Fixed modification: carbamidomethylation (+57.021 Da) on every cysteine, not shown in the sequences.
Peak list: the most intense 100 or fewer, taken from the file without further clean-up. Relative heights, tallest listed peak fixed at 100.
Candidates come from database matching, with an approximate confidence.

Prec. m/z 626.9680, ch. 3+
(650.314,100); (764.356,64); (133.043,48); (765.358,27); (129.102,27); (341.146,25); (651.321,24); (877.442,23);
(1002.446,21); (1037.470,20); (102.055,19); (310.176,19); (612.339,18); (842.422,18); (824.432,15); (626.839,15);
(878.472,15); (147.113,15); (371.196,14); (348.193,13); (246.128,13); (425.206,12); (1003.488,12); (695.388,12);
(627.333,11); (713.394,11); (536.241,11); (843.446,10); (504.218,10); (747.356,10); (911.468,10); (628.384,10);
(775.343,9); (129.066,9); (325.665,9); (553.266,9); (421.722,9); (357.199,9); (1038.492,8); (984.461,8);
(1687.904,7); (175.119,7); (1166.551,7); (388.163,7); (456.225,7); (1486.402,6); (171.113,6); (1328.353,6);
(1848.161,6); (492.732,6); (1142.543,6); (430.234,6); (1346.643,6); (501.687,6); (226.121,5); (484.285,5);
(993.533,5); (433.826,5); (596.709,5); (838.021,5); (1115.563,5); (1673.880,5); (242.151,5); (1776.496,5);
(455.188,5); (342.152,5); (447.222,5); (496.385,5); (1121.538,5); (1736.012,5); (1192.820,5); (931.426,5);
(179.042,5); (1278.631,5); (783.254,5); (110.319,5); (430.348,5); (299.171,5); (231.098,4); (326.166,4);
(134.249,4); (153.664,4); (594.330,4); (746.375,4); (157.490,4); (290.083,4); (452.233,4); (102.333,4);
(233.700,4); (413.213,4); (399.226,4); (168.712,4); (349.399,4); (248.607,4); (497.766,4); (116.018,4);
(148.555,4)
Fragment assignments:
| m/z | ion |
|---|---|
| 147.11 | y1 |
| 310.18 | y2 |
| 425.21 | y3 |
| 553.27 | y4 |
| 650.31 | y5 |
| 325.67 | y5++ |
| 764.36 | y6 |
| 877.44 | y7 |
| 1037.47 | y8 |
| 242.15 | b2 |
| 371.20 | b3 |
| 484.29 | b4 |
| 612.34 | b6 |
| 713.39 | b7 |
| 357.20 | b7++ |
| 842.42 | b8 |
| 421.72 | b8++ |
| 1002.45 | b9 |
| 1115.56 | b10 |
| 129.10 | y1-H2O |
| 536.24 | y4-NH3 |
| 594.33 | b6-H2O |
| 695.39 | b7-H2O |
| 348.19 | b7-H2O++ |
| 824.43 | b8-H2O |
| 413.21 | b8-NH3++ |
| 984.46 | b9-H2O |
| 492.73 | b9-H2O++ |
| 129.07 | int(GA) |
| 171.11 | int(LG) |
| 226.12 | int(PQ) |
| 231.10 | int(TE) |
| 290.08 | int(EC) |
| 341.15 | int(PQD) |
| 455.19 | int(NPQD) |
| 504.22 | int(TECI) |
| 102.06 | immonium E |
| 133.04 | immonium C(cam) |
| 326.17 | y5++ isotope |
| 342.15 | int(PQD) isotope |
| 651.32 | y5 isotope |
| 765.36 | y6 isotope |
Putative IDs:
1) (+42.01)-AKELGATECINPQDYK [99%]
Chemical formula: C80H127N21O29S
Explained intensity: 67%
Cleavages seen: 13 of 15
Order taken from the database: A1-K2, G5-A6

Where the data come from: The specimen is from Homo sapiens. Enzyme used for proteolysis: trypsin. The peptide ions were fragmented by HCD.